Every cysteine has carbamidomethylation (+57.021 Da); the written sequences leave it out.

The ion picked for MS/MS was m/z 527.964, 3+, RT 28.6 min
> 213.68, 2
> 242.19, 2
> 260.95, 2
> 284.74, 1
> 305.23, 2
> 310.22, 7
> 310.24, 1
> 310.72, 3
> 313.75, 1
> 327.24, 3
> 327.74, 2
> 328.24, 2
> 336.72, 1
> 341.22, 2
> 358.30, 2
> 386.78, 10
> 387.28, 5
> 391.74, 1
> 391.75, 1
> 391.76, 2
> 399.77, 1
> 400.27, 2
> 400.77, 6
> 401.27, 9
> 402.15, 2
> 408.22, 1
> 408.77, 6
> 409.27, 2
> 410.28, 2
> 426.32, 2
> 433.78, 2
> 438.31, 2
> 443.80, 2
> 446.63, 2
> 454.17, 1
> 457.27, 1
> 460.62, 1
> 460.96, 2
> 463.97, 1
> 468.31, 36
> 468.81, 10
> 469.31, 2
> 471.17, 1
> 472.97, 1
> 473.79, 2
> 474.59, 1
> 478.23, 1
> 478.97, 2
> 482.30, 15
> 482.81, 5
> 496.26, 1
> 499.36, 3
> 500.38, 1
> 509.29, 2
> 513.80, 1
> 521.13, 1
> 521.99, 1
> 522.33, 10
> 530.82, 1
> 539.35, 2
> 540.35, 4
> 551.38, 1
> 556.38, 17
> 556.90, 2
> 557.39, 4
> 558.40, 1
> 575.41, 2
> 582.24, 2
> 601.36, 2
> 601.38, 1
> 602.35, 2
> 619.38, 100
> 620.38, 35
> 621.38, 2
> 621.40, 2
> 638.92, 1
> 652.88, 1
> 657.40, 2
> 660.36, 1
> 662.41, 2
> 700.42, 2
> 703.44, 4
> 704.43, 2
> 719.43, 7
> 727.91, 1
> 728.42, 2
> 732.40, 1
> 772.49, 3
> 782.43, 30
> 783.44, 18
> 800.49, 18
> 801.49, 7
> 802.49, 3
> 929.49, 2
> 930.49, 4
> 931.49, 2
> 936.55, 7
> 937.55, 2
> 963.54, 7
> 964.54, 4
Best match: KRTLGPFYPSRLF
Confidence in the match: high
Modified residues: none
Calculated mass: 1580.8827 Da
Intensity explained: 56%
Backbone bonds with an ion: 6 of 12
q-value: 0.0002
Protein's organism: Homo sapiens
Measured neutral mass: 1580.870 Da
Order not shown by the fragments: K1-L4, S10-F13
Ions assigned: 310.22: y5++, 327.24: b6++, 400.77: b7++, 482.30: b8++ or b4-NH3, 499.36: b4, 500.38: b4 isotope, 522.33: y4, 539.35: b5-NH3, 556.38: b5, 619.38: y5, 620.38: y5 isotope, 782.43: y6, 783.44: y6 isotope, 800.49: b7, 801.49: b7 isotope, 929.49: y7, 963.54: b8, 964.54: b8 isotope

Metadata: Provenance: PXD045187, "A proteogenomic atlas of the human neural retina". The sample is from Homo sapiens. Conditions of this sample: material: neural retina; clinical group: healthy (no visual impairment). The enzyme used for digestion was chymotrypsin. Analysis was carried out on timsTOF Pro 2. The fragment scans are low resolution (about ±0.5 m/z).